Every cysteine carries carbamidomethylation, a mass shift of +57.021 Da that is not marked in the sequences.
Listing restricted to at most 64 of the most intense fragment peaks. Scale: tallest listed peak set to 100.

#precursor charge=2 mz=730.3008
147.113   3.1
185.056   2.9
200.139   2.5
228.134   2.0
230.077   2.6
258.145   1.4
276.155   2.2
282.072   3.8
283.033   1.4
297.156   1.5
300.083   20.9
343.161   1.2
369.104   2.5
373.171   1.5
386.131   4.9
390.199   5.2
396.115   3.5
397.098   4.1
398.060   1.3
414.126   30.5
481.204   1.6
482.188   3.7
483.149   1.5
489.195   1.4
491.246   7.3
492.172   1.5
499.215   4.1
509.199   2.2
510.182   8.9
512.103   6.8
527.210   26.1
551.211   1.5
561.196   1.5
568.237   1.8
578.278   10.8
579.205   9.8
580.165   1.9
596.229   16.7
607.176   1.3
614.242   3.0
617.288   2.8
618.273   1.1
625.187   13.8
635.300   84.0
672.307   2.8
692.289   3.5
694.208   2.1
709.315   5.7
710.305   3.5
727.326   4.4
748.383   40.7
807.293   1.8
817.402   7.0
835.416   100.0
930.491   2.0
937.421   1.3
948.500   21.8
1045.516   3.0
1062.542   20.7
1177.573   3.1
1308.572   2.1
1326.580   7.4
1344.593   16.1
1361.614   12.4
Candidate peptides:
- S[+79.9663]DDNLSIGSTNEK, confident
Precursor error: -0.3 ppm | Bond coverage: 11 of 12 | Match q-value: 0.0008 | Protein match: RING-type E3 ubiquitin transferase (A0A913WRE7) | Taxon: Exaiptasia diaphana | Neutral mass: 1458.587 Da
Peak identities:
147.11,y1
185.06,b2-H3PO4
200.14,int(NL-CO)
228.13,int(NL)
230.08,int(DN)
258.15,y2-H2O
276.16,y2
283.03,b2
300.08,b3-H3PO4
343.16,int(DNL)
373.17,y3-NH3
390.20,y3
398.06,b3
414.13,b4-H3PO4
491.25,y4
512.10,b4
527.21,b5-H3PO4
578.28,y5
607.18,b5-H2O
614.24,b6-H3PO4
617.29,y6-H2O
618.27,y6-NH3
625.19,b5
635.30,y6
694.21,b6-H2O
727.33,b7-H3PO4
748.38,y7
807.29,b7-H2O
817.40,y8-H2O
835.42,y8
930.49,y9-H2O
948.50,y9
1045.52,y10-NH3
1062.54,y10
1177.57,y11

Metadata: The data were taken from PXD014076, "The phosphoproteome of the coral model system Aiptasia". The sample was prepared from Exaiptasia diaphana. The sample: material: whole anemones; extract: TiO2 phosphopeptide enrichment after high pH fractionation. The protease used was trypsin. The software merged each recognised isotope cluster into one peak at charge 1.